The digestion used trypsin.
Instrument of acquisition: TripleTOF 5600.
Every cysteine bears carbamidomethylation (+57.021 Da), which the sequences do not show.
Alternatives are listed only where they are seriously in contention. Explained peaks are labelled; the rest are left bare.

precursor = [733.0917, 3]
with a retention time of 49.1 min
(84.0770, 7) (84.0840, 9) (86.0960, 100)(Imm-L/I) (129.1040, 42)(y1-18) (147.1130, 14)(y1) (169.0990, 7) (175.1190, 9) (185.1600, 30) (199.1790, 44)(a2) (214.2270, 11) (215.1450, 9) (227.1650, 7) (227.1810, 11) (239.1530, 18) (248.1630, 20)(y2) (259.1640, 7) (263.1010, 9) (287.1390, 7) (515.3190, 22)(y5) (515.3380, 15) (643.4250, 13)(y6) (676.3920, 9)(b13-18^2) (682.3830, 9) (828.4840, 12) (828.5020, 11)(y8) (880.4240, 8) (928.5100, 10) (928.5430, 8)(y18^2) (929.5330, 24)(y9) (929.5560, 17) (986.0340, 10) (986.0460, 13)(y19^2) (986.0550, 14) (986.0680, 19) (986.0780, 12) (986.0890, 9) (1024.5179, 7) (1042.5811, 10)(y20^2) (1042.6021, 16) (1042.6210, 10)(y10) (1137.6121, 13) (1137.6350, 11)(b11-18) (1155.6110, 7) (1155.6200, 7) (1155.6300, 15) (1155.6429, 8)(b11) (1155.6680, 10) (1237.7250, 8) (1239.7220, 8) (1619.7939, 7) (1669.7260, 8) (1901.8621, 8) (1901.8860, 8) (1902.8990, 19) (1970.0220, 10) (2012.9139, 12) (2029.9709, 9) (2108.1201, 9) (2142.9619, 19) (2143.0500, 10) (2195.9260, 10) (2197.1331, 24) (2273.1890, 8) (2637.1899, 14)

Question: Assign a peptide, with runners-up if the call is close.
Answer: LIDGAVRDLTTITGQKPAVTK
Estimated probability: 0.99
Competing matches: none found

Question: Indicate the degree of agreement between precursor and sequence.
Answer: theoretical_mz=733.0899; error=+2.5 ppm.

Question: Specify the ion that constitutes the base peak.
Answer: It is Imm-L/I at m/z 86.0960: the immonium ion of leucine or isoleucine.